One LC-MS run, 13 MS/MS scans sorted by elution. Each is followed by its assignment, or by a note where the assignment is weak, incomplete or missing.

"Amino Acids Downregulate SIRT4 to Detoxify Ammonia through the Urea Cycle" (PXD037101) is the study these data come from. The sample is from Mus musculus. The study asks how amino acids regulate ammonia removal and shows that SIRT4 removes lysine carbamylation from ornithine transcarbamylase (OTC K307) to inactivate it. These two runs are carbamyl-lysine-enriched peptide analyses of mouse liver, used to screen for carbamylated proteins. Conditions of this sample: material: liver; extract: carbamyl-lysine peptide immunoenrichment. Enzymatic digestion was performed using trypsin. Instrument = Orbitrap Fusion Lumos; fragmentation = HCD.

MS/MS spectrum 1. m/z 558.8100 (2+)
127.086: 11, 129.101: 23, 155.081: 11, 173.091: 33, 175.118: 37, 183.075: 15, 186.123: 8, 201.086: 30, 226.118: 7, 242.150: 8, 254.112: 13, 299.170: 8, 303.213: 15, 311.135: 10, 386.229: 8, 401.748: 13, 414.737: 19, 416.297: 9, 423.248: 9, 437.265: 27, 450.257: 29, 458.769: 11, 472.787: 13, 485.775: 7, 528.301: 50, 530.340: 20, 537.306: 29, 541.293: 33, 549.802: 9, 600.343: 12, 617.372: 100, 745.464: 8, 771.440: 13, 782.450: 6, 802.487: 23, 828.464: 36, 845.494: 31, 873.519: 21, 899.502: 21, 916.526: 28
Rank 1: EAAGK[Carbamyl]SNLKR
Posterior probability: 85%
Next best: n/a
Bonds covered: 7 of 9; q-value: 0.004
Peak assignments:
- a2, 173.091
- y1, 175.118
- b2-H2O, 183.075
- b2, 201.086
- b3-H2O, 254.112
- y2, 303.213
- b4-H2O, 311.135
- y6-NH3²⁺, 386.229
- y7-NH3²⁺, 414.737
- y3, 416.297
- y7²⁺, 423.248
- y8-NH3²⁺, 450.257
- y8²⁺, 458.769
- y9-NH3²⁺, 485.775
- y4, 530.340
- precursor-H2O²⁺, 549.802
- y5-NH3, 600.343
- y5, 617.372
- y6-NH3, 771.440
- y7-NH3, 828.464
- y7, 845.494
- y8-NH3, 899.502
- y8, 916.526

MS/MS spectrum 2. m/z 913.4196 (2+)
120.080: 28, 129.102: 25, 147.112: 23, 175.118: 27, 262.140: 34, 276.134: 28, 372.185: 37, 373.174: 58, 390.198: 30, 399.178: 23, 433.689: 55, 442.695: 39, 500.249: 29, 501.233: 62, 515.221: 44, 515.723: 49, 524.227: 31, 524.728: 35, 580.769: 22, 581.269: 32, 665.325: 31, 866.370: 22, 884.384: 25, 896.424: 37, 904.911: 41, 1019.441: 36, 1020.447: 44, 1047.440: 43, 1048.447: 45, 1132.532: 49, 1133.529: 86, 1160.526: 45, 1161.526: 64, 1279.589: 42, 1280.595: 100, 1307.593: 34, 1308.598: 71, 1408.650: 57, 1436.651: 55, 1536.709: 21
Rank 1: RC[Carbamidomethyl]HGSQASYLFQQDK picked at isotope +1
Posterior probability: 80%
Next best: RC[Carbamidomethyl]HGSQASYLFQ[Deamidated]QDK (prob. 10%)
A deamidated peptide is hard to tell from a heavier isotope of the unmodified one.
Peak assignments (top candidate):
- immonium F, 120.080
- y1-H2O, 129.102
- y1, 147.112
- y2, 262.140
- internal FQ, 276.134
- y3-H2O, 372.185
- y3-NH3, 373.174
- y3, 390.198
- b7²⁺, 399.178
- b8-H2O²⁺, 433.689
- b8²⁺, 442.695
- y4-H2O, 500.249
- y4-NH3, 501.233
- b9-H2O²⁺, 515.221
- b9-H2O²⁺ iso1, 515.723
- b9²⁺, 524.227
- b9²⁺ iso1, 524.728
- b10²⁺, 580.769
- b10²⁺ iso1, 581.269
- y5, 665.325
- b8-H2O, 866.370
- b8, 884.384
- b9, 1047.440
- b9 iso1, 1048.447
- a10, 1132.532
- a10 iso1, 1133.529
- b10, 1160.526
- b10 iso1, 1161.526
- b11, 1307.593
- b11 iso1, 1308.598

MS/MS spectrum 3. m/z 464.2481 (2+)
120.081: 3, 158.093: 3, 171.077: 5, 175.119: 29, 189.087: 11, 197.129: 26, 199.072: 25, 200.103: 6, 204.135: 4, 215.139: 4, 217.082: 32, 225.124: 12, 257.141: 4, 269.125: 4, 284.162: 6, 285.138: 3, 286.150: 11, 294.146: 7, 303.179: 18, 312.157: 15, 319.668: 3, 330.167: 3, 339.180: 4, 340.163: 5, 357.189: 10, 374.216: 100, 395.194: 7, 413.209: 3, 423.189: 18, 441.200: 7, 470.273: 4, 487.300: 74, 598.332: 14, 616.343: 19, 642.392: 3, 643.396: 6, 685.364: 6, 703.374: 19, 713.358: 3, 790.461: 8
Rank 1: E[Dehydrated]LSEIAQR
Posterior probability: 80%
Next best: n/a
Peak assignments:
- y1-NH3, 158.093
- y1, 175.119
- internal SE-CO, 189.087
- a2, 197.129
- internal SE-H2O, 199.072
- internal AQ, 200.103
- internal SE, 217.082
- b2, 225.124
- a3, 284.162
- y2-NH3, 286.150
- b3-H2O, 294.146
- y2, 303.179
- b3, 312.157
- internal LSE, 330.167
- y3-NH3, 357.189
- y3, 374.216
- b4-H2O, 423.189
- b4, 441.200
- y4-NH3, 470.273
- y4, 487.300
- y5-H2O, 598.332
- y5, 616.343
- y6-H2O, 685.364
- y6, 703.374

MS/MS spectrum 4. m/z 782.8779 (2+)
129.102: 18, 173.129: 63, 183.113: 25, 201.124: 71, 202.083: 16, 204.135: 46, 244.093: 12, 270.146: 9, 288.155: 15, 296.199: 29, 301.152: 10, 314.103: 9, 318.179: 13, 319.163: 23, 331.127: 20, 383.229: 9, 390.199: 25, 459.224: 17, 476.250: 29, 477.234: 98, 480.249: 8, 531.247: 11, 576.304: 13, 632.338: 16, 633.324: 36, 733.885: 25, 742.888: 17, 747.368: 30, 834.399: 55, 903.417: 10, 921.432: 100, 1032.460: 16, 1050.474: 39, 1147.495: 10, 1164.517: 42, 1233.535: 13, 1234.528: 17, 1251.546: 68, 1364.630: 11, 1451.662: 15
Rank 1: ISLSNESSNGVSAN[Deamidated]GK
Posterior probability: 95%
Next best: n/a
Bonds covered: 14 of 15; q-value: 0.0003
Peak assignments:
- y1-H2O, 129.102
- a2, 173.129
- b2-H2O, 183.113
- b2, 201.124
- internal SN, 202.083
- y2, 204.135
- internal NE, 244.093
- internal SLS-H2O, 270.146
- internal SLS, 288.155
- b3-H2O, 296.199
- y3-H2O, 301.152
- y3, 319.163
- internal SNE, 331.127
- b4-H2O, 383.229
- y4, 390.199
- y5-H2O, 459.224
- y5, 477.234
- y6, 576.304
- y7, 633.324
- y8, 747.368
- y9, 834.399
- y10-H2O, 903.417
- y10, 921.432
- y11-H2O, 1032.460
- y11, 1050.474
- y12-NH3, 1147.495
- y12, 1164.517
- y13-H2O, 1233.535
- y13-NH3, 1234.528
- y13, 1251.546
- y14, 1364.630
- y15, 1451.662

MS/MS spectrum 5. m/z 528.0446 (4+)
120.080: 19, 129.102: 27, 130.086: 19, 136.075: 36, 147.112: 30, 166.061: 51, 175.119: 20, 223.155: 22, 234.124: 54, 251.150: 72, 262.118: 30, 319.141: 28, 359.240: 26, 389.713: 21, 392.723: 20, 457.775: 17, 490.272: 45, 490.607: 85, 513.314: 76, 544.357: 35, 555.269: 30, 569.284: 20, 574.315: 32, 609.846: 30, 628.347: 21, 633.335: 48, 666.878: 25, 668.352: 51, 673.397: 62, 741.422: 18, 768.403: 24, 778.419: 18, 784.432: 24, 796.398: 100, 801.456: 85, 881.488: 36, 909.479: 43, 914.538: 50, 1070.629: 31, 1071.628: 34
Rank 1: HQK[Carbamidomethyl]VVEIAPATHLDPQLR
Posterior probability: 25%
Next best: [Carbamidomethyl]-HQKVVEIAPATHLDPQLR (prob. 5%)
The peaks do not settle the modification site.
Peak assignments (top candidate):
- y1, 175.119
- b6²⁺, 389.713
- y8²⁺, 490.272
- y4, 513.314
- y10²⁺, 574.315
- y6, 741.422
- b6, 778.419

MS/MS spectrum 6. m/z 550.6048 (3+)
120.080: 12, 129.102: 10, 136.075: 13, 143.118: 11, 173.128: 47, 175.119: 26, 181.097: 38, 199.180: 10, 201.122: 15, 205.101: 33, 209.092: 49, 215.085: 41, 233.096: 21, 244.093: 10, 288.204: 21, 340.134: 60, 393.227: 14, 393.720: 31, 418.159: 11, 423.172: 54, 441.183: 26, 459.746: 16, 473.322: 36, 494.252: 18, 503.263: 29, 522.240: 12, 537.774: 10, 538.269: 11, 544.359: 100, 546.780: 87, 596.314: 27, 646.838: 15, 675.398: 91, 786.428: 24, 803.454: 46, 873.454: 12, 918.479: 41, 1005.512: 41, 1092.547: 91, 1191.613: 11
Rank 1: EPMTVSSDQMAK[Carbamidomethyl]LR
Posterior probability: 90%
Next best: n/a
Bonds covered: 11 of 13; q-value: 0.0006
Peak assignments:
- y1, 175.119
- internal MT-CO, 205.101
- b2-H2O, 209.092
- internal MT-H2O, 215.085
- internal MT, 233.096
- internal DQ, 244.093
- y2, 288.204
- b3-H2O, 340.134
- y6-NH3²⁺, 393.720
- internal SSDQ, 418.159
- b4-H2O, 441.183
- y7²⁺, 459.746
- y3, 473.322
- y8-H2O²⁺, 494.252
- y8²⁺, 503.263
- y9-H2O²⁺, 537.774
- y9-NH3²⁺, 538.269
- y4, 544.359
- y9²⁺, 546.780
- y10²⁺, 596.314
- y11²⁺, 646.838
- y5, 675.398
- y6-NH3, 786.428
- y6, 803.454
- y7, 918.479
- y8, 1005.512
- y9, 1092.547
- y10, 1191.613

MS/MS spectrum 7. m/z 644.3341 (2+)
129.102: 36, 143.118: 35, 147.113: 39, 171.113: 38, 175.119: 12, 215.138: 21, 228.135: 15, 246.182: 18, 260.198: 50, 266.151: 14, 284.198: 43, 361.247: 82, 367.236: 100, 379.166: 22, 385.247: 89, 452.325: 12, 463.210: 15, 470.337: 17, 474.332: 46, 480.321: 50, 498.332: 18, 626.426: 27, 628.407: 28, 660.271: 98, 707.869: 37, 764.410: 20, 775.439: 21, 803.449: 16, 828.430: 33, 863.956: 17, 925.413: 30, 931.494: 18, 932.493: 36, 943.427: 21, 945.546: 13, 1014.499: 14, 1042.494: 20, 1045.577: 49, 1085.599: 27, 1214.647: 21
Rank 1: unassigned

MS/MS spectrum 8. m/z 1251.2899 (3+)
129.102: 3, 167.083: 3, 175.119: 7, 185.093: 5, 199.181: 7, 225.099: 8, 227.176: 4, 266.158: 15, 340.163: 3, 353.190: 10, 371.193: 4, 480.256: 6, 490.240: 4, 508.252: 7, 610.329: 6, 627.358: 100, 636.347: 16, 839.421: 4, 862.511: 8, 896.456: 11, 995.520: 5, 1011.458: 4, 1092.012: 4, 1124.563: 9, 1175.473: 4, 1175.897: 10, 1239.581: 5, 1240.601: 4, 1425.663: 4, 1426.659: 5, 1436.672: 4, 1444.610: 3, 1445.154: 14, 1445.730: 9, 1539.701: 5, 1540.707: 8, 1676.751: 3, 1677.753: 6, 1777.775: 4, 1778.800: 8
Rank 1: ILPSVSHKPFESIDQGHVTHNWDEVGPDPNQLR picked at isotope +3
Posterior probability: 50%
Next best: ILPSVSHKPFESIDQGHVTHN[Deamidated]WDEVGPDPNQLR picked at isotope +2 (prob. 40%)
A deamidated peptide is hard to tell from a heavier isotope of the unmodified one.
Peak assignments (top candidate):
- y1, 175.119
- internal PS, 185.093
- a2, 199.181
- internal SH, 225.099
- b2, 227.176
- internal HK, 266.158
- internal SHK, 353.190
- internal PSVS, 371.193
- internal PSVSH, 508.252
- y5-NH3, 610.329
- y5, 627.358
- internal PSVSHK, 636.347
- y7, 839.421
- b8, 862.511
- y8, 896.456
- y9, 995.520
- y10, 1124.563
- y11, 1239.581
- y12, 1425.663
- y12 iso1, 1426.659
- y13, 1539.701
- y13 iso1, 1540.707
- y14, 1676.751
- y14 iso1, 1677.753

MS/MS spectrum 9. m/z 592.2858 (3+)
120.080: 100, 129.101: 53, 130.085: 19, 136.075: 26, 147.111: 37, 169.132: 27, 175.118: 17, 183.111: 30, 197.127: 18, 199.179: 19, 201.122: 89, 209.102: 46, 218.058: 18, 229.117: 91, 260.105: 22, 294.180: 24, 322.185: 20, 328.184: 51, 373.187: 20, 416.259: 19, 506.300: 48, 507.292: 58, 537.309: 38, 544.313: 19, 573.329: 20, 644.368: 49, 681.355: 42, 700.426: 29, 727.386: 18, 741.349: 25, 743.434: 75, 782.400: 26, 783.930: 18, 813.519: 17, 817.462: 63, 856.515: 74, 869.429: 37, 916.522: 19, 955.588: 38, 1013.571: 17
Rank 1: EVEDGDKFIFNADFK picked at isotope +1
Posterior probability: 60%
Next best: HNHQGFGAGNFNSLFK (prob. 10%)
The evidence is split between these peptides.
Peak assignments (top candidate):
- immonium F, 120.080
- y1-H2O, 129.101
- y1-NH3, 130.085
- y1, 147.111
- a2, 201.122
- b2, 229.117
- y2, 294.180
- y6, 741.349

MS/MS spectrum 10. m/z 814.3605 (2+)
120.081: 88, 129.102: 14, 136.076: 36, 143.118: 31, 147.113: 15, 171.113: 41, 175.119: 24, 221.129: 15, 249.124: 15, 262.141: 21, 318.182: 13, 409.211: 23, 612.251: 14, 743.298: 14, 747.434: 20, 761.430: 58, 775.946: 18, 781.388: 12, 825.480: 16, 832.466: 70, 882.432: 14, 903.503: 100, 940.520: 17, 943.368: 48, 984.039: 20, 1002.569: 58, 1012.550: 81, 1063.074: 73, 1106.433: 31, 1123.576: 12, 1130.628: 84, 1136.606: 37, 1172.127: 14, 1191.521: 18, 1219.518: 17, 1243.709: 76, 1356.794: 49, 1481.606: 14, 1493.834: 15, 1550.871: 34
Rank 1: MGAPE[Dehydrated]AGM[Oxidation]AEYLFDK
Posterior probability: 40%
Next best: M[Oxidation]GAPE[Dehydrated]AGMAEYLFDK (prob. 20%); MGAP[Oxidation]E[Dehydrated]AGMAEYLFDK (prob. 20%); M[Oxidation]GAPEAGMAE[Dehydrated]YLFDK (prob. 10%)
The peaks do not settle the modification site.
Peak assignments (top candidate):
- immonium F, 120.081
- y1-H2O, 129.102
- immonium Y, 136.076
- y1, 147.113
- y2, 262.141
- y3, 409.211
- b10, 943.368
- b11, 1106.433
- a12, 1191.521
- b12, 1219.518
- b14, 1481.606

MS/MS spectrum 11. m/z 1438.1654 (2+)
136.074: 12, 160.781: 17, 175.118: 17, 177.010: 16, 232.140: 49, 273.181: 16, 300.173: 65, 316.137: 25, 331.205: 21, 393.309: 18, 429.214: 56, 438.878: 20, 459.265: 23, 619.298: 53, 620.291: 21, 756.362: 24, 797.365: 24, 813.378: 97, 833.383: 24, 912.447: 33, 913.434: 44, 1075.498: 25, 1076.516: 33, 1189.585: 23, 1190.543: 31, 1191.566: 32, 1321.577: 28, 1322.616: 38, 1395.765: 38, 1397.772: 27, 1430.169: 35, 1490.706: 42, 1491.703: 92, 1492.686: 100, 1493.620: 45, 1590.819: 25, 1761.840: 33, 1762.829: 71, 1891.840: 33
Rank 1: IWEFYGSTEGNVGLMN[Deamidated]YVGHC[Carbamidomethyl]GAVGR picked at isotope +1
Posterior probability: 80%
Next best: IWEFYGSTEGNVGLMNYVGHC[Carbamidomethyl]GAVGR picked at isotope +2 (prob. 10%)
A deamidated peptide is hard to tell from a heavier isotope of the unmodified one.
Peak assignments (top candidate):
- immonium Y, 136.074
- y1, 175.118
- y2, 232.140
- b2, 300.173
- y3, 331.205
- b3, 429.214
- y5, 459.265
- y6, 619.298
- y7, 756.362
- y8, 813.378
- y9, 912.447
- y10, 1075.498
- y11, 1190.543
- y12, 1321.577
- y14, 1491.703
- y17, 1761.840
- y17 iso1, 1762.829

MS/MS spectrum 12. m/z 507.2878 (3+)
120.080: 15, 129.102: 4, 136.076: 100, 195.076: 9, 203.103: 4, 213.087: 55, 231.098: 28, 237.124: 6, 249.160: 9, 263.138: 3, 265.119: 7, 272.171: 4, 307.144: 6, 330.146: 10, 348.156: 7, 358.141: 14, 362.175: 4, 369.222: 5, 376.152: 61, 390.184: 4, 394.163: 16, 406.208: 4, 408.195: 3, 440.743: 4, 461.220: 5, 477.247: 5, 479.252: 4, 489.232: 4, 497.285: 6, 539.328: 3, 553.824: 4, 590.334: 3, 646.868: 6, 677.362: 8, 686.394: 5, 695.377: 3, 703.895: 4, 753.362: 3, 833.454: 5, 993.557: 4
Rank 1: LNWILH[Carbamidomethyl]FGLPPR
Posterior probability: 40%
Next best: n/a
Peak assignments:
- immonium F, 120.080
- y2, 272.171
- y3, 369.222
- y7²⁺, 440.743
- y8²⁺, 497.285
- y5, 539.328
- y9²⁺, 553.824
- y10²⁺, 646.868
- y6, 686.394
- y11-NH3²⁺, 695.377
- y11²⁺, 703.895
- y8, 993.557

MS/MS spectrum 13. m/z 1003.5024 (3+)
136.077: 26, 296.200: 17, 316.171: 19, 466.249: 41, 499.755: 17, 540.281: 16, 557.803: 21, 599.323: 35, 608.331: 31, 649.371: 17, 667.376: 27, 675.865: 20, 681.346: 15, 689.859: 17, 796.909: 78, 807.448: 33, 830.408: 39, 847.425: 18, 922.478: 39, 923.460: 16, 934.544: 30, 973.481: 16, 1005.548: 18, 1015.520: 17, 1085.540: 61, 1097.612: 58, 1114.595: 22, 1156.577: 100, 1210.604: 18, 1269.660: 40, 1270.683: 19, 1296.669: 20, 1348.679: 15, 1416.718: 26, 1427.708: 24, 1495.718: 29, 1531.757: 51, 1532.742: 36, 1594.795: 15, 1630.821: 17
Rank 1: RPWFAGDK[Carbamidomethyl]VTYVDFLAYDILDQYR
Posterior probability: 90%
Next best: n/a
Bonds covered: 13 of 23; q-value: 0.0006
Peak assignments:
- immonium Y, 136.077
- y3, 466.249
- b8-NH3²⁺, 499.755
- b9²⁺, 557.803
- b10-H2O²⁺, 599.323
- b10²⁺, 608.331
- b11-NH3²⁺, 681.346
- b11²⁺, 689.859
- b13²⁺, 796.909
- y6, 807.448
- b7, 830.408
- y7, 922.478
- b8, 1015.520
- y8, 1085.540
- b9, 1114.595
- y9, 1156.577
- y10, 1269.660
- y11, 1416.718
- y12, 1531.757
- y13, 1630.821